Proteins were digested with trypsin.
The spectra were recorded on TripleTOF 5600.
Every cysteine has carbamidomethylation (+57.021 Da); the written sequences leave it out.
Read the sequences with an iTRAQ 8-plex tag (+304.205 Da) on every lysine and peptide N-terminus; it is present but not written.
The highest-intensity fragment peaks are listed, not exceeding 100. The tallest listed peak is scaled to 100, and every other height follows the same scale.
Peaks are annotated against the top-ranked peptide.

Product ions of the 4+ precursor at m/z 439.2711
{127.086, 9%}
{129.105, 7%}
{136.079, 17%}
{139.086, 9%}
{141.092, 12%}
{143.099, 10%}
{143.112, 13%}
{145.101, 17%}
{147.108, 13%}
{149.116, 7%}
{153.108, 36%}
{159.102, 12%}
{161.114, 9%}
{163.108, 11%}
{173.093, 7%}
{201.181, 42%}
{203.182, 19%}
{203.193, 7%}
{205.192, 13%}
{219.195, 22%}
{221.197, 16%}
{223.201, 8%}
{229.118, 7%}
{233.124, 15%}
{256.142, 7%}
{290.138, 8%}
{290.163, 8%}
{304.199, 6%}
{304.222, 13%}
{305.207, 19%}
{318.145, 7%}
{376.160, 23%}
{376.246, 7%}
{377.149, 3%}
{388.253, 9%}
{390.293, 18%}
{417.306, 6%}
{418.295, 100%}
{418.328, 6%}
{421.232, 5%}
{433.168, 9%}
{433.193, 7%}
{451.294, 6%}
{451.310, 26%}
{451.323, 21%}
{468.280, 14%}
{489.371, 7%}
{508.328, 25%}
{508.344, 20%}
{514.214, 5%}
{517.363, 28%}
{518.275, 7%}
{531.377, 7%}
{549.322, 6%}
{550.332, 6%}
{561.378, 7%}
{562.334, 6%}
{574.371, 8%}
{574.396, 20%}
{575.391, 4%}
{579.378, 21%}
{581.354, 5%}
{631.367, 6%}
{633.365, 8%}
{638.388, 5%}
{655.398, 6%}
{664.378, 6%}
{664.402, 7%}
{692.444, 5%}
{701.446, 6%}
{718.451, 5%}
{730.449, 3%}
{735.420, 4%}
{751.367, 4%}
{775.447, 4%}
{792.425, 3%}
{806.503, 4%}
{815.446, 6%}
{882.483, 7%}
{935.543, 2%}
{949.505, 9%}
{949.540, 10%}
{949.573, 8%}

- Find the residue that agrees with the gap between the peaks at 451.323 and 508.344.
  The residue mass of glycine (G) is 57.021, which matches the gap of 57.021.

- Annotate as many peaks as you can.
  [(136.079, "Imm-Y"), (318.145, "internal GPY"), (418.295, "b1+"), (451.323, "y1+"), (489.371, "a2+"), (508.344, "y2+"), (517.363, "b2+"), (574.396, "b3+"), (579.378, "y3+"), (949.540, "b6+")]

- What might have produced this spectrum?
  LVGPYDILAGK
Confidence in the match: 99%
Other candidates: none

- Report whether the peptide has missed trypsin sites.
  Zero.

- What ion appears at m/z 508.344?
  The m/z 508.344 peak is y2+, meaning the last 2 residues (GK), charge 1+.

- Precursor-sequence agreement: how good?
  The calculated m/z equals 439.2723; accordingly, the error equals -2.6 ppm.